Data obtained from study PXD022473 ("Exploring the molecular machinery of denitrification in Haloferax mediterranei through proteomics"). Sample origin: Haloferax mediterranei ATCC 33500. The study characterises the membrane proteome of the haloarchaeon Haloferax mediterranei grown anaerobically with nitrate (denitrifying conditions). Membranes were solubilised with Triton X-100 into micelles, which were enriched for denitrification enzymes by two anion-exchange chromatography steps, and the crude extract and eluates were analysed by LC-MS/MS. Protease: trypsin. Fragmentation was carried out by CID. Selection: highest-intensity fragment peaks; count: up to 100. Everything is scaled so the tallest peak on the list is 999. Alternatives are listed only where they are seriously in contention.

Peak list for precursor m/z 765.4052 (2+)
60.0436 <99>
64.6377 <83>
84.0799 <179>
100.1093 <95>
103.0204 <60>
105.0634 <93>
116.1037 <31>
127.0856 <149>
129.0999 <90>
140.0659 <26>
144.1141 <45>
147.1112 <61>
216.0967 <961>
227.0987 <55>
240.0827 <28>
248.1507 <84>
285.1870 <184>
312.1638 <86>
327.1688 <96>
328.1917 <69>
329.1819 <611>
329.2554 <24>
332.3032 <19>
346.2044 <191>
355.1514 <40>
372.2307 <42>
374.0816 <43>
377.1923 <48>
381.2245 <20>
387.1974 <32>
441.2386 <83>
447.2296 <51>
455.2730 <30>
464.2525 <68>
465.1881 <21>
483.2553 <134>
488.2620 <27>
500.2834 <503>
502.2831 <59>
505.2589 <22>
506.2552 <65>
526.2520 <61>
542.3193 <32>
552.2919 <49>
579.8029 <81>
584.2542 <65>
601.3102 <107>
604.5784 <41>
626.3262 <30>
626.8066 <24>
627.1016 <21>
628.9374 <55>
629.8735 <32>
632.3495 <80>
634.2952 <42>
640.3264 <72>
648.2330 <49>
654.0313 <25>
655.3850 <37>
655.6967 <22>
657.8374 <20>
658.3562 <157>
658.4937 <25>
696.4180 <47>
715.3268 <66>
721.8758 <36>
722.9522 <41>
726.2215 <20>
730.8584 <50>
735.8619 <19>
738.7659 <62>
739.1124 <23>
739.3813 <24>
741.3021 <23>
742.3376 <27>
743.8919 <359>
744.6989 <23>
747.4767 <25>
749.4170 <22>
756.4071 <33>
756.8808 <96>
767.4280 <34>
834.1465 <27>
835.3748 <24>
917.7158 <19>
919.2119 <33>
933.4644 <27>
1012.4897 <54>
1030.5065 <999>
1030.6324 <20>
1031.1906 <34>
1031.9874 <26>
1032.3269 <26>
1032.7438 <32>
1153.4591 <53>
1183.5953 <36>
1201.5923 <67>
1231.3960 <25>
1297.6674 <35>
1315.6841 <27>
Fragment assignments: 147.11 = y1 +K, 505.26 = y4 +QET, 634.30 = y5 +E, 933.46 = y8 +VAE, 1030.51 = y9 +P, 1201.59 = y10 +K[Carbamyl], 601.31 = y10^2, 657.84 = y11^2 +L, 721.88 = y12^2 +Q, 216.10 = b2 +SQ, 329.18 = b3 +L, 500.28 = b4 +K[Carbamyl], 767.43 = b7 +PVA, 129.10 = y1-H2O, 1012.49 = y9-H2O, 1183.60 = y10-H2O, 1297.67 = y11-NH3, 483.26 = b4-NH3, 749.42 = b7-H2O, 60.04 = a1, 756.88 = parent-NH3^2, 526.25 = internal PVAEE, 84.08 = imm K-NH3
Top candidate: SQLK[Carbamyl]PVAEEQETK (90%)
Modifications: carbamylation on K4; Calculated monoisotopic mass: 1528.7733 Da; Precursor mass error: +14.7 ppm; Cleavages seen: 9 of 12; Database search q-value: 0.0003; Protein's organism: Haloferax mediterranei; Neutral mass: 1528.796 Da; Residues whose order the peaks leave open: V6-A7, Q10-T12